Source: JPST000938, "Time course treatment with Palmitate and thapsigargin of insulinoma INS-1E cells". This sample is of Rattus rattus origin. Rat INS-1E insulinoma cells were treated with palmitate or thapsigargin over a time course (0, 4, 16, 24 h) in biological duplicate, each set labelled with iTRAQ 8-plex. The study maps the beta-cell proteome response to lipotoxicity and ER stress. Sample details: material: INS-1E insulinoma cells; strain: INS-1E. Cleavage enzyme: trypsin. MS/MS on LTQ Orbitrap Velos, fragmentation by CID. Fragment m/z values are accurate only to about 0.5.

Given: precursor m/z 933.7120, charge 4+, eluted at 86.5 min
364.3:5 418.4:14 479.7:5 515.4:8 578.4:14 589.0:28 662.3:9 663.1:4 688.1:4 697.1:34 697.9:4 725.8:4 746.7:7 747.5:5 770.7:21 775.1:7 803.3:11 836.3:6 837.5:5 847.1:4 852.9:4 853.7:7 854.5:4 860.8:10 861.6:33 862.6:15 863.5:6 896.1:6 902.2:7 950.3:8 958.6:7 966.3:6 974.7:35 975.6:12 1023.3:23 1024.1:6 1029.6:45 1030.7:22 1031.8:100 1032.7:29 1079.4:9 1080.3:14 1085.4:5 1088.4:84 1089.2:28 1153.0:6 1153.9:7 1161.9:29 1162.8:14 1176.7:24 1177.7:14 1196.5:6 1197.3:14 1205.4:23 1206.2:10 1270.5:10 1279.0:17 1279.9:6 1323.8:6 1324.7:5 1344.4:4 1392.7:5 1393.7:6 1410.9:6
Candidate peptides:
  (itraq8)-IC(cam)PADPAFFSFINNNDLW(diox)VANIETGEERR | 0.70
Neutral mass: 3730.819 Da
Explained peaks:
ion	m/z
y13²⁺	803.3
y14²⁺	860.8
y16²⁺	974.7
y17²⁺	1031.8
y18²⁺	1088.4
y19²⁺	1161.9
y20²⁺	1205.4
y21²⁺	1279.0
b1	418.4
b2	578.4
b5	861.6
b6	958.6
b7	1029.6
b8	1176.7
b8²⁺	589.0
b9	1323.8
b10	1410.9
b14²⁺	950.3
b10-H2O	1392.7
b5 M+1	862.6
b7 M+1	1030.7
b8 M+1	1177.7
b9 M+1	1324.7